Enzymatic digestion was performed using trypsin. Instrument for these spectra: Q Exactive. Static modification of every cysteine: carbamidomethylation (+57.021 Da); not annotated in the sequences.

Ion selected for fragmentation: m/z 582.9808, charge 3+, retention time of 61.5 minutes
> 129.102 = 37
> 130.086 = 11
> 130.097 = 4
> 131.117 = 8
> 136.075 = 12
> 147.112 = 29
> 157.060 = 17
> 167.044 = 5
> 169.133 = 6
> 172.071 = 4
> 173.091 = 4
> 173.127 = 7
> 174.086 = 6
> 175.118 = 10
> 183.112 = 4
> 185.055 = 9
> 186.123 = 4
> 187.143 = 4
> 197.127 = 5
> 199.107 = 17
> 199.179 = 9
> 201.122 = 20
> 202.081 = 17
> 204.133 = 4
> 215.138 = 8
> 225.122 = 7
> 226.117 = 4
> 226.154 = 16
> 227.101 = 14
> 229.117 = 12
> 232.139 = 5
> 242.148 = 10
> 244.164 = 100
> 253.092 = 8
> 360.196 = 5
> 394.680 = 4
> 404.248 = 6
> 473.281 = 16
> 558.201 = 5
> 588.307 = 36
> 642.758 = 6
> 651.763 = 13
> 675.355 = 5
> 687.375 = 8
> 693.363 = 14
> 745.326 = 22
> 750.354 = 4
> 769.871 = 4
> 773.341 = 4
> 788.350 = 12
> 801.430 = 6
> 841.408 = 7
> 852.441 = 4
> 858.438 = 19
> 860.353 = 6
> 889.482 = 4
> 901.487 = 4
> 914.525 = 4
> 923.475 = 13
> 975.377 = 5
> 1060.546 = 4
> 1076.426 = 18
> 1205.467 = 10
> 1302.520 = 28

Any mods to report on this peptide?
Nope.

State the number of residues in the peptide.
16 amino acid residues.

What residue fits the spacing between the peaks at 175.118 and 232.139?
The two peaks differ by 57.021; this matches glycine (G), residue mass 57.021.

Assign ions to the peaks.
m/z 175.118: y1
m/z 232.139: y2
m/z 360.196: y3
m/z 473.281: y4
m/z 588.307: y5
m/z 687.375: y6
m/z 858.438: y8
m/z 693.363: b6
m/z 889.482: b8
m/z 1060.546: b10
m/z 841.408: y8-NH3
m/z 675.355: b6-H2O
m/z 199.179: a2

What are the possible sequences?
* LLQHNSPVGNVDLQGR: 98%

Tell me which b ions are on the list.
b6, b8 and b10.

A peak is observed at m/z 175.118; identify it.
The peak at m/z 175.118 comes from y1, that is, the last residue (R), charge 1+.